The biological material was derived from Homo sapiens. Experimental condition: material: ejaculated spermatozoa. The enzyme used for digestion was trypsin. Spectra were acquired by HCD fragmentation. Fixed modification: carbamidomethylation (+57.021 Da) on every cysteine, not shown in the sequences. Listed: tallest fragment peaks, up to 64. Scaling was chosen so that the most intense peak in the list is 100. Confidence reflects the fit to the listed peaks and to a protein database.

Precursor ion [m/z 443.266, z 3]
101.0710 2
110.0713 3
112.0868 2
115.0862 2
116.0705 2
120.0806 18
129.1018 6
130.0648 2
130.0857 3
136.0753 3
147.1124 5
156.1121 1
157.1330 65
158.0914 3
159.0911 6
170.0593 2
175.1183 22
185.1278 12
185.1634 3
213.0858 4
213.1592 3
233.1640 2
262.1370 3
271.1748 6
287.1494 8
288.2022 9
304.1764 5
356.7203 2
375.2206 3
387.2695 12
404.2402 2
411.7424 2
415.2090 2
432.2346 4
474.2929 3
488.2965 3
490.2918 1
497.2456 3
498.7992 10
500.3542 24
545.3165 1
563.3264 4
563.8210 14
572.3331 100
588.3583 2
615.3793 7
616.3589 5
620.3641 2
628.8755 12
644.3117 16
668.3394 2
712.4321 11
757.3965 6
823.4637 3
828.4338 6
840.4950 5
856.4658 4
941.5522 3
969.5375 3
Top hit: ALFRQPDLVLR 99%
Molecular formula: C61H102N18O15; Calculated mass: 1326.7772 Da; Protein: Gem-associated protein 4 (GEMIN4, P57678); Residues: 446-456; Organism: Homo sapiens; Measured neutral mass: 1326.776 Da
Peak identities:
101.0710 2 Imm-Q
110.0713 3 none
112.0868 2 Imm-R-NH3
115.0862 2 none
116.0705 2 none
120.0806 18 Imm-F
129.1018 6 none
130.0648 2 none
130.0857 3 none
136.0753 3 none
147.1124 5 none
156.1121 1 none
157.1330 65 a2
158.0914 3 y1-NH3
159.0911 6 none
170.0593 2 none
175.1183 22 y1
185.1278 12 b2
185.1634 3 internal LV-CO
213.0858 4 internal PD
213.1592 3 internal LV
233.1640 2 none
262.1370 3 none
271.1748 6 y2-NH3
287.1494 8 none
288.2022 9 y2
304.1764 5 internal FR
356.7203 2 y6^2+
375.2206 3 none
387.2695 12 y3
404.2402 2 none
411.7424 2 y7-H2O^2+
415.2090 2 none
432.2346 4 internal FRQ
474.2929 3 none
488.2965 3 b4
490.2918 1 none
497.2456 3 internal RQPD
498.7992 10 y8^2+
500.3542 24 y4
545.3165 1 internal LFRQ
563.3264 4 y9-H2O^2+
563.8210 14 y9-NH3^2+
572.3331 100 y9^2+
588.3583 2 a5
615.3793 7 y5
616.3589 5 b5
620.3641 2 y10-NH3^2+
628.8755 12 y10^2+
644.3117 16 none
668.3394 2 none
712.4321 11 y6
757.3965 6 none
823.4637 3 y7-NH3
828.4338 6 b7
840.4950 5 y7
856.4658 4 none
941.5522 3 none
969.5375 3 none